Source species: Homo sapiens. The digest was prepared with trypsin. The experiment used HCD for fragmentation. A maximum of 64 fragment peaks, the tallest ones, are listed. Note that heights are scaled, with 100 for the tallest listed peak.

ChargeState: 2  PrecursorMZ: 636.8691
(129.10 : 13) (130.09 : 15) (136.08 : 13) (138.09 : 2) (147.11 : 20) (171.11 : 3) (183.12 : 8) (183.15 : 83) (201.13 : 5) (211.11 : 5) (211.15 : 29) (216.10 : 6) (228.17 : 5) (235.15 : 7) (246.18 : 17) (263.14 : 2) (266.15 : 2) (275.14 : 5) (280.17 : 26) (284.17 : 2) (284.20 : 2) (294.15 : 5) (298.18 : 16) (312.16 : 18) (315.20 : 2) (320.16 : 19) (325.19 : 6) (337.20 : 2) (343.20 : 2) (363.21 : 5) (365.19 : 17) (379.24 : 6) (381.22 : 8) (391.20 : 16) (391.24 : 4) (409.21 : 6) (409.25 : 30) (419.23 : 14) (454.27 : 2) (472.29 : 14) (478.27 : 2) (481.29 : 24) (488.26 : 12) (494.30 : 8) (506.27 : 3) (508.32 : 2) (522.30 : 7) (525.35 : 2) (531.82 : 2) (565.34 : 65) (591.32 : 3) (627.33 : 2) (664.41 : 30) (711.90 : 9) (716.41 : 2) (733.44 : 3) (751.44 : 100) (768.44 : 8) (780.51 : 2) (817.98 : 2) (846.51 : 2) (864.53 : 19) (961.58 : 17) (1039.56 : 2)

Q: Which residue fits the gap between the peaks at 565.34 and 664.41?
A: The residue mass of valine (V) is 99.07, which matches the gap of 99.07.

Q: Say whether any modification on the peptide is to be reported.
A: Yes - cyclisation to pyroglutamate on the N-terminus.

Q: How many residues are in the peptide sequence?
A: The peptide is 12 residues long.

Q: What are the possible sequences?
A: [-17.0265]-QVTPLSVGVYVK
Estimated probability: 99%

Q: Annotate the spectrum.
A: 129.10 y1-H2O, 130.09 y1-NH3, 136.08 Imm-Y, 147.11 y1, 183.12 a2, 183.15 PL-CO internal, 201.13 VT internal, 211.11 b2, 211.15 PL internal, 228.17 y2-H2O, 235.15 VY-CO internal, 246.18 y2, 263.14 VY internal, 280.17 VTP-H2O internal, 284.17 a3, 294.15 b3-H2O, 298.18 VTP internal, 312.16 b3, 320.16 GVY internal, 343.20 SVGV internal, 381.22 a4, 391.20 b4-H2O, 391.24 y3-H2O, 409.21 b4, 419.23 VGVY internal, 454.27 PLSVG internal, 472.29 y9-H2O 2+, 481.29 y9 2+, 494.30 a5, 508.32 y4, 522.30 b5, 531.82 y10 2+, 565.34 y5, 591.32 b6-H2O, 664.41 y6, 733.44 y7-H2O, 751.44 y7, 846.51 y8-H2O, 864.53 y8, 961.58 y9